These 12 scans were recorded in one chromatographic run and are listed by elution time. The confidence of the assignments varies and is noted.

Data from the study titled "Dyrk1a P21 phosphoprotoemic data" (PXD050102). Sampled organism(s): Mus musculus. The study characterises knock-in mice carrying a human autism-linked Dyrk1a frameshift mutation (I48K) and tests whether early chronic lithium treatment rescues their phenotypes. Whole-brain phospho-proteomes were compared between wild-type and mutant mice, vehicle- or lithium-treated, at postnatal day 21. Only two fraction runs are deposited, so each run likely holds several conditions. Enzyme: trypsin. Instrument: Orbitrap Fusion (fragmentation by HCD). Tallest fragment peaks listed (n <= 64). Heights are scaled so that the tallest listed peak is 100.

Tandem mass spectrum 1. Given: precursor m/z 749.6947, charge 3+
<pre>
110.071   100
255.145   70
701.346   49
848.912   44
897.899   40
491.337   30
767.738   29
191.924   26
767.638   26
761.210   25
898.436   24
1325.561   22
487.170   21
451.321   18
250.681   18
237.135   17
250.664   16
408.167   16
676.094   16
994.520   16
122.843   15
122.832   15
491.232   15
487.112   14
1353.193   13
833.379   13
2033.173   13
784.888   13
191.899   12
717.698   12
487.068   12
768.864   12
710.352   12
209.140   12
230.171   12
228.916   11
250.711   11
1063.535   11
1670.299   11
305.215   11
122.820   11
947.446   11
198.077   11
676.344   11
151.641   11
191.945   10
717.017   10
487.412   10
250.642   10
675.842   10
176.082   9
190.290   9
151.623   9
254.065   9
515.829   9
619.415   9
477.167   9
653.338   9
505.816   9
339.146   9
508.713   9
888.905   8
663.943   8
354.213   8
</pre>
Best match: (tmtpro)-SAK(tmtpro)DS(ph)DDEEEVVHV
Probability: 65%
Runners-up: (tmtpro)-S(ph)AK(tmtpro)DSDDEEEVVHV (10%)
The doubt is over which residue is modified.
Matched peaks for the first candidate:
mz,ion
110.071,immonium H
237.135,y2-H2O
255.145,y2
305.215,whole tag
354.213,y3
505.816,b4²⁺
768.864,b8²⁺
833.379,b9²⁺
848.912,b10-H3PO4²⁺
888.905,b10-H2O²⁺
897.899,b10²⁺
898.436,b11-H3PO4²⁺
947.446,b11²⁺

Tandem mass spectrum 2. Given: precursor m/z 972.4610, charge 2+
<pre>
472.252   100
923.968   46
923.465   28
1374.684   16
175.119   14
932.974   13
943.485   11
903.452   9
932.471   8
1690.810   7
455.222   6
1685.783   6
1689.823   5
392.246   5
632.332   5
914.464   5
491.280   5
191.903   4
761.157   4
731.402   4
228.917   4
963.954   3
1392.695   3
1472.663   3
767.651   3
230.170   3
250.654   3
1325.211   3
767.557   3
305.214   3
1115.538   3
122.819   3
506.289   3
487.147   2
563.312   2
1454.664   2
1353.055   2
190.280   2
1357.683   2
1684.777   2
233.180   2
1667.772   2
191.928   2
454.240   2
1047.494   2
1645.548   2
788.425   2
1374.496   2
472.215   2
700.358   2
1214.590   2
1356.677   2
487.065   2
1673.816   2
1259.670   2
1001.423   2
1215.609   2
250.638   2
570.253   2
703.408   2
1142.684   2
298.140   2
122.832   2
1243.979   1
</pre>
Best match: (tmtpro)-SGGGSVGN(deam)GS(ph)VLDPAER
Probability: 80%
Matched peaks:
mz,ion
175.119,y1
298.140,internal PAE
305.214,whole tag
392.246,b1
454.240,y4-H2O
455.222,y4-NH3
472.252,y4
506.289,b3
563.312,b4
570.253,y5-NH3
632.332,b5-H2O
700.358,y6
731.402,b6-H2O
788.425,b7-H2O
903.452,b8-H2O
923.465,parent-H3PO4²⁺
923.968,parent-H3PO4²⁺ M+1
1047.494,b10-H3PO4
1374.684,b13-H3PO4
1472.663,b13

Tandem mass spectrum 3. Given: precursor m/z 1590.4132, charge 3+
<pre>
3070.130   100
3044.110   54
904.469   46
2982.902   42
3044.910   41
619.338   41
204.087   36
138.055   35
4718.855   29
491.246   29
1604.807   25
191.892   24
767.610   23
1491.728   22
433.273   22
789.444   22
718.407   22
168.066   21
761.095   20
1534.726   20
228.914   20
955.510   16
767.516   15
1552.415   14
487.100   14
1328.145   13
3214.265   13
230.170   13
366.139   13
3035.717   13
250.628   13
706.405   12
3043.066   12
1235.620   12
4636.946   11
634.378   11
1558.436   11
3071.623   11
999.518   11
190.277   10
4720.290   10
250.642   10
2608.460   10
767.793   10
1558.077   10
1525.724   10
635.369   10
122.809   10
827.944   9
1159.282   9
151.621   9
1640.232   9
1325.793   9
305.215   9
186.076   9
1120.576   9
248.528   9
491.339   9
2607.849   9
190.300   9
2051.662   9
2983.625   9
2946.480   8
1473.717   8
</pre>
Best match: (tmtpro)-QADVADQQTTELPAEN(deam)GETENQSPASEEEK(tmtpro)EAK(tmtpro)S(ph)D
Probability: 75%
Runners-up: (tmtpro)-QADVADQQTTELPAENGETENQSPASEEEK(tmtpro)EAK(tmtpro)S(ph)D via the M+1 peak (5%); (tmtpro)-QADVADQQTTELPAENGETEN(deam)QSPASEEEK(tmtpro)EAK(tmtpro)S(ph)D (5%)
Deamidation and a 13C precursor both add about 1 Da.
Matched peaks for the first candidate:
mz,ion
305.215,whole tag
433.273,b1
619.338,b3
634.378,y6-H3PO4²⁺
635.369,y3-H3PO4
706.405,y4-H3PO4
718.407,b4
789.444,b5
827.944,y9-H3PO4²⁺
904.469,b6
955.510,y12-H3PO4²⁺
1328.145,y19-H3PO4²⁺
1473.717,b11-H2O
1491.728,b11
1604.807,b12

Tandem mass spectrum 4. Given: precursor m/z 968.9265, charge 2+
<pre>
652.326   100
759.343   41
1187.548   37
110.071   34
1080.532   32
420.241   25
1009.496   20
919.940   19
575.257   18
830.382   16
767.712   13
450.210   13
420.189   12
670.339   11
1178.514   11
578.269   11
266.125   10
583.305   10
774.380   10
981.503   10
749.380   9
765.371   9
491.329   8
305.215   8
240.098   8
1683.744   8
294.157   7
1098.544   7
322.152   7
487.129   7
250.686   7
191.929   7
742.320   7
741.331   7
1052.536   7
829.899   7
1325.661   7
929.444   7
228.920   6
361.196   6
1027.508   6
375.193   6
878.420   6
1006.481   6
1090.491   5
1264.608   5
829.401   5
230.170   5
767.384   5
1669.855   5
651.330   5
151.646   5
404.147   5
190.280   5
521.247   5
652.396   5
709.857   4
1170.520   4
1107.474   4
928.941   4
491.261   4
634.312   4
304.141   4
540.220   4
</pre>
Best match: (tmtpro)-DYS(ph)PPYAPSHQQY
Probability: 99%
Share of listed intensity explained: 68%
Stretches of unproven order: P5-Y6, P8-S9, H10-Y13
Matched peaks:
mz,ion
110.071,immonium H
266.125,internal HQ
304.141,internal PSH-H2O
305.215,whole tag
322.152,internal PSH
420.189,y3-H2O
420.241,b1
450.210,internal PSHQ
575.257,y4
578.269,internal PSHQQ
583.305,b2
652.326,b3-H3PO4
741.331,y6-H2O
742.320,y6-NH3
749.380,b4-H3PO4
759.343,y6
765.371,b11-H3PO4²⁺
829.401,b12-H3PO4²⁺
829.899,b12-H3PO4²⁺ M+1
830.382,y7
919.940,parent-H3PO4²⁺
1009.496,b6-H3PO4
1080.532,b7-H3PO4
1090.491,y9
1107.474,b6
1170.520,y10-NH3
1178.514,b7
1187.548,y10
1264.608,b9-H3PO4

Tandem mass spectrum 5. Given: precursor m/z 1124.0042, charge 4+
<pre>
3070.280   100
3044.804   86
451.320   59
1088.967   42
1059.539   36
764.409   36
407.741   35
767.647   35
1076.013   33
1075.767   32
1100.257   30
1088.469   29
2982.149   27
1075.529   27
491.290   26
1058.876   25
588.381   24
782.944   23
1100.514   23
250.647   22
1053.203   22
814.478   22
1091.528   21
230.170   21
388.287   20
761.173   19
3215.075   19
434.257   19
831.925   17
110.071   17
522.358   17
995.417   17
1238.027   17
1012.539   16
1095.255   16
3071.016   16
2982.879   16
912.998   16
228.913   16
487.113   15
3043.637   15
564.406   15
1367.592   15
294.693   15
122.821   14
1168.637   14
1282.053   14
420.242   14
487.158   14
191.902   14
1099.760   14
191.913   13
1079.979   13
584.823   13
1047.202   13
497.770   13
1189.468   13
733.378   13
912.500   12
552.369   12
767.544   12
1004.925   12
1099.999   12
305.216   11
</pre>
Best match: (tmtpro)-ETTQPETC(cam)DGHGC(cam)ETVS(ph)PSNSATPVSLGVQ(deam)S(ph)PEHK(tmtpro)
Probability: 90%
Share of listed intensity explained: 31%
Stretches of unproven order: T2-Q4, P5-T23, P24-S31, P32-E33
Matched peaks:
mz,ion
110.071,immonium H
294.693,y2²⁺
305.216,whole tag
407.741,y4²⁺
434.257,b1
451.320,y1
584.823,y8-H3PO4²⁺
588.381,y2
764.409,b4
782.944,y12-H3PO4²⁺
814.478,y4
831.925,y12²⁺
912.500,y15-H3PO4²⁺
912.998,y15-H3PO4²⁺ M+1
995.417,b15-H2O²⁺
1012.539,y6-H3PO4
1088.469,b17-H3PO4²⁺
1088.967,b17-H3PO4²⁺ M+1
1168.637,y8-H3PO4

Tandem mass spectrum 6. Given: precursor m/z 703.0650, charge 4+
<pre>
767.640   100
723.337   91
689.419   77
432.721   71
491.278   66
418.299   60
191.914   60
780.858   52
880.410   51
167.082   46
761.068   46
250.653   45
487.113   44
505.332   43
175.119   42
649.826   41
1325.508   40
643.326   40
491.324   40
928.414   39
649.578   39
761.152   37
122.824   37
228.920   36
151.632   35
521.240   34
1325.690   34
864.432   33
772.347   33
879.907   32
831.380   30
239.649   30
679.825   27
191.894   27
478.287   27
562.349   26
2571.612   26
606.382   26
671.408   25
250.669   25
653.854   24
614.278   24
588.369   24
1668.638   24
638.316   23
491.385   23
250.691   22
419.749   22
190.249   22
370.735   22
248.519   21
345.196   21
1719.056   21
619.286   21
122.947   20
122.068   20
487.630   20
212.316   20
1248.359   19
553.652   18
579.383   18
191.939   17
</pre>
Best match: (tmtpro)-LSTT(ph)PS(ph)PTN(deam)SLHEDGVDDFRR
Probability: 90%
Share of listed intensity explained: 35%
Stretches of unproven order: T4-S6, L11-D14, G15-D18, F19-R20
Matched peaks:
mz,ion
175.119,y1
239.649,y3²⁺
418.299,b1
432.721,y7²⁺
478.287,y3
505.332,b2
588.369,b3-H2O
606.382,b3
614.278,y10-H2O²⁺
679.825,y11²⁺
689.419,b4-H3PO4
723.337,y12²⁺
772.347,y13-NH3²⁺
780.858,y13²⁺
831.380,y14²⁺
864.432,y7
879.907,y15²⁺
880.410,y15²⁺ M+1

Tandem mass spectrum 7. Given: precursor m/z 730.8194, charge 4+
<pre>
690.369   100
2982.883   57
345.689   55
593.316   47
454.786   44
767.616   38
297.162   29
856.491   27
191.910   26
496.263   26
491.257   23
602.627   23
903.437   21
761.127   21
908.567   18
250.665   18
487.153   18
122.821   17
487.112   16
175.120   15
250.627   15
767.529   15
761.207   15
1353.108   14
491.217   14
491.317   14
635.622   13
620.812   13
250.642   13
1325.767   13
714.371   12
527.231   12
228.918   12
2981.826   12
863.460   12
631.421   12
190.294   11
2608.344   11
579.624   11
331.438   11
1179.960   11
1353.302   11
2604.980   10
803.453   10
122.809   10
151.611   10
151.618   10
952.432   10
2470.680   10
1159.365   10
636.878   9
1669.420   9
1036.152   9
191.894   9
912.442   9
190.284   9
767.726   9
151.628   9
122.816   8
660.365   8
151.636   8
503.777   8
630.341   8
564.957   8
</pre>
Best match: (tmtpro)-GLRPPT(ph)PT(ph)PSGGSGS(ph)GS(ph)LPPPSHR
Probability: 20%
Runners-up: (tmtpro)-GLRPPT(ph)PTPS(ph)GGSGS(ph)GS(ph)LPPPSHR (15%); (tmtpro)-GLRPPT(ph)PT(ph)PSGGS(ph)GSGS(ph)LPPPSHR (15%); (tmtpro)-GLRPPT(ph)PTPS(ph)GGS(ph)GSGS(ph)LPPPSHR (10%)
The doubt is over which residue is modified.
Matched peaks for the first candidate:
mz,ion
175.120,y1
297.162,y5²⁺
345.689,y6²⁺
454.786,b6-H3PO4²⁺
496.263,y4
503.777,b6²⁺
593.316,y5
631.421,b3
690.369,y6
714.371,b11-H3PO4²⁺
803.453,y7
908.567,b6-H3PO4

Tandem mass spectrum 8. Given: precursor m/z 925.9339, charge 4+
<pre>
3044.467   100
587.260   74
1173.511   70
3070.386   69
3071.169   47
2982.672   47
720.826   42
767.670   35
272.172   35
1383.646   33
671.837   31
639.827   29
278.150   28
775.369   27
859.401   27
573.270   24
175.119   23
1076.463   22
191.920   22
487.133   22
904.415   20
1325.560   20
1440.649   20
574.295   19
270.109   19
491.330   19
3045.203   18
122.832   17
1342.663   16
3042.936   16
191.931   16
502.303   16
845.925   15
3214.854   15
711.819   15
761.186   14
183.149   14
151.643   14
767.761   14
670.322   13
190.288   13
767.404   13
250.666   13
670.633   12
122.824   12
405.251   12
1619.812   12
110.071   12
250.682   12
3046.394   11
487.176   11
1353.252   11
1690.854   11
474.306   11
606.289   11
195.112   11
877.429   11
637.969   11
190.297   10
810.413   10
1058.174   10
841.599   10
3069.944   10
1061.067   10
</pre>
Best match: (tmtpro)-RTSLDS(ph)GHSDPPT(ph)PPPPLPLPGDEGGSPASGSR via the M+1 peak
Probability: 45%
Runners-up: (tmtpro)-RTS(ph)LDSGHSDPPT(ph)PPPPLPLPGDEGGSPASGSR via the M+1 peak (15%); (tmtpro)-RT(ph)SLDSGHSDPPT(ph)PPPPLPLPGDEGGSPASGSR via the M+1 peak (15%); (tmtpro)-RTSLDSGHS(ph)DPPT(ph)PPPPLPLPGDEGGSPASGSR via the M+1 peak (10%)
The doubt is over which residue is modified.
Matched peaks for the first candidate:
mz,ion
110.071,immonium H
175.119,y1
270.109,internal PGD
405.251,internal PPPL
502.303,internal PPPPL
574.295,y6
587.260,y13²⁺
670.633,b15³⁺
671.837,b10-H3PO4²⁺
711.819,b10-H2O²⁺
720.826,b10²⁺
775.369,y9
845.925,y18²⁺
859.401,b13-H3PO4²⁺
904.415,y10
1076.463,y12
1173.511,y13
1342.663,b10-H3PO4
1383.646,y15
1440.649,b10
1690.854,y18

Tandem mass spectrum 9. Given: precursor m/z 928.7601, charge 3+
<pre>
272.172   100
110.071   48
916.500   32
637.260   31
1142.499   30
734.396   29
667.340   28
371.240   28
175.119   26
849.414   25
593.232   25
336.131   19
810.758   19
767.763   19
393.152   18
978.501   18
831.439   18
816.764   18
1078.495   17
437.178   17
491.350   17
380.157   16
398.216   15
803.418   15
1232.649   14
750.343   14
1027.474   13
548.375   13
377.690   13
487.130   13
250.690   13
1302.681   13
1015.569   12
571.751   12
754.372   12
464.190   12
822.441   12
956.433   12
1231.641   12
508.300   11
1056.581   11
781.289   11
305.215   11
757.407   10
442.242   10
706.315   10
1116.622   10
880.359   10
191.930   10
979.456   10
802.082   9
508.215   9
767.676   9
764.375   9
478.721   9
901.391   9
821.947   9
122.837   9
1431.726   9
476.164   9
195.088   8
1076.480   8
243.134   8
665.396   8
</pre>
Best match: (tmtpro)-SM(ox)GASSDADLEADTVLS(ph)PEHPVR
Probability: 98%
Share of listed intensity explained: 39%
Stretches of unproven order: S1-A4, S6-D7, L10-L16, P18-E19, P21-V22
Matched peaks:
mz,ion
110.071,immonium H
175.119,y1
305.215,whole tag
371.240,y3
380.157,internal VLS(ph)
508.300,y4
667.340,b4
734.396,y6
754.372,b5
803.418,y7-H3PO4
901.391,y7
916.500,y8-H3PO4
956.433,b7
1015.569,y9-H3PO4
1027.474,b8
1078.495,b9-CH4SO
1116.622,y10-H3PO4
1142.499,b9
1231.641,y11-H3PO4
1232.649,y11-H3PO4 M+1
1302.681,y12-H3PO4
1431.726,y13-H3PO4

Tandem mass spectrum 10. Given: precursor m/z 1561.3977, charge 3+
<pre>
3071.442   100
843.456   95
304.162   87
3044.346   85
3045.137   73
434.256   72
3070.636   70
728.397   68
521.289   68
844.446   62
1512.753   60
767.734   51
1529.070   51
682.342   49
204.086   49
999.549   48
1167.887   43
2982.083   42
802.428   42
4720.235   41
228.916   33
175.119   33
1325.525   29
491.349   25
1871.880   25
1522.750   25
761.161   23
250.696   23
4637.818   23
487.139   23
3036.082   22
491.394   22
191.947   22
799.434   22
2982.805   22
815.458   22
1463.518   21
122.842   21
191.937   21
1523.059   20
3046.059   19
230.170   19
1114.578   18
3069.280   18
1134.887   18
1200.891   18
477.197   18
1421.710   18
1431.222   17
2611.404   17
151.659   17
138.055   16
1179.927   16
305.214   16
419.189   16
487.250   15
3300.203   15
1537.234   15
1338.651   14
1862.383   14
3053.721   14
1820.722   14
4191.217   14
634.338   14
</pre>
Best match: (tmtpro)-ESPPQPPADDGAEEPGSETSDAK(tmtpro)ST(ph)PTAEDVTAPLVDER via the M+1 peak
Probability: 40%
Runners-up: (tmtpro)-ESPPQPPADDGAEEPGSETSDAK(tmtpro)S(ph)TPTAEDVTAPLVDER via the M+1 peak (15%); (tmtpro)-ESPPQPPADDGAEEPGSETS(ph)DAK(tmtpro)STPTAEDVTAPLVDER via the M+1 peak (15%); (tmtpro)-ESPPQPPADDGAEEPGS(ph)ETSDAK(tmtpro)STPTAEDVTAPLVDER via the M+1 peak (15%)
The doubt is over which residue is modified.
Matched peaks for the first candidate:
mz,ion
175.119,y1
304.162,y2
305.214,whole tag
419.189,y3
434.256,b1
521.289,b2
728.397,y6
799.434,y7
815.458,a5
843.456,b5
999.549,y9
1114.578,y10
1338.651,b10
1512.753,y14
3071.442,b25-H3PO4

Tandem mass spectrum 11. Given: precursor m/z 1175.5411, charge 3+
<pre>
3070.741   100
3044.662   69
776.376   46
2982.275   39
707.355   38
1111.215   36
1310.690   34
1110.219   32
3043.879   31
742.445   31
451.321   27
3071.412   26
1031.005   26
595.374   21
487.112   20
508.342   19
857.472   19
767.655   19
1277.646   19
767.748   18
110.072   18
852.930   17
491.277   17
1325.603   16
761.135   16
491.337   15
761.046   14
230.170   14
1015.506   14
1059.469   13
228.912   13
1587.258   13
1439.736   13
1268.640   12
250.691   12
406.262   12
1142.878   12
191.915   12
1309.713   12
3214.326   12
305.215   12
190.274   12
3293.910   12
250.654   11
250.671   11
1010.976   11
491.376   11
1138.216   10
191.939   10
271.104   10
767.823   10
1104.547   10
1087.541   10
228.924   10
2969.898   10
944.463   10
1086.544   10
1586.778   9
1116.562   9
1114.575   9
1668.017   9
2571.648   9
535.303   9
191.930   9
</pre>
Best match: (tmtpro)-TEGDS(ph)PAAALS(ph)PQMHQEPVQQ(deam)DFSGK(tmtpro)
Probability: 50%
Runners-up: (tmtpro)-TEGDS(ph)PAAALS(ph)PQMHQEPVQ(deam)QDFSGK(tmtpro) (40%)
Matched peaks for the first candidate:
mz,ion
110.072,immonium H
305.215,whole tag
406.262,b1
451.321,y1
508.342,y2
535.303,b2
595.374,y3
707.355,b4
742.445,y4
776.376,b5-H3PO4
852.930,y12²⁺
857.472,y5
944.463,b7-H3PO4
1015.506,b8-H3PO4
1031.005,y15²⁺
1086.544,b9-H3PO4
1087.541,b9-H3PO4 M+1
1114.575,y7
1142.878,parent-H3PO4³⁺
1310.690,y9
1439.736,y10

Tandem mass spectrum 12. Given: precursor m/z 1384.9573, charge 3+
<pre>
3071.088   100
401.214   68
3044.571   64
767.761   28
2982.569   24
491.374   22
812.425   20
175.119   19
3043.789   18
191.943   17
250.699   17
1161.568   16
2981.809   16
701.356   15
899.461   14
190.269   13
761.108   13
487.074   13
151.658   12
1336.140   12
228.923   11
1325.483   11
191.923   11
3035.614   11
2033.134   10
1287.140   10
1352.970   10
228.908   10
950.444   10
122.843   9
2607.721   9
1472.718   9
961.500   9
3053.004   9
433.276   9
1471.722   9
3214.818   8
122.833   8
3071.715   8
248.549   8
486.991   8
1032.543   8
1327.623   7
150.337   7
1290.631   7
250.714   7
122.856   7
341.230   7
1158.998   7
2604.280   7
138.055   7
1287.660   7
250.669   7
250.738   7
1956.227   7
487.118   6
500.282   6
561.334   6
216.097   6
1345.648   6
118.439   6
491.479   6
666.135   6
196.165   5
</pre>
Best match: (tmtpro)-QQGLDDAEQGS(ph)LS(ph)DDAASVSQIQSQTQSPQSVPER via the M+2 peak
Probability: 20%
Runners-up: (tmtpro)-QQGLDDAEQGS(ph)LSDDAAS(ph)VSQIQSQTQSPQSVPER via the M+2 peak (15%); (tmtpro)-QQGLDDAEQGS(ph)LSDDAASVS(ph)QIQSQTQSPQSVPER via the M+2 peak (15%); (tmtpro)-QQGLDDAEQGSLS(ph)DDAAS(ph)VSQIQSQTQSPQSVPER via the M+2 peak (10%)
The doubt is over which residue is modified.
Matched peaks for the first candidate:
mz,ion
175.119,y1
401.214,y3
433.276,b1
500.282,y4
561.334,b2
812.425,y7
899.461,y8
961.500,b6
1032.543,b7
1161.568,b8
1471.722,y13
1472.718,y13 M+1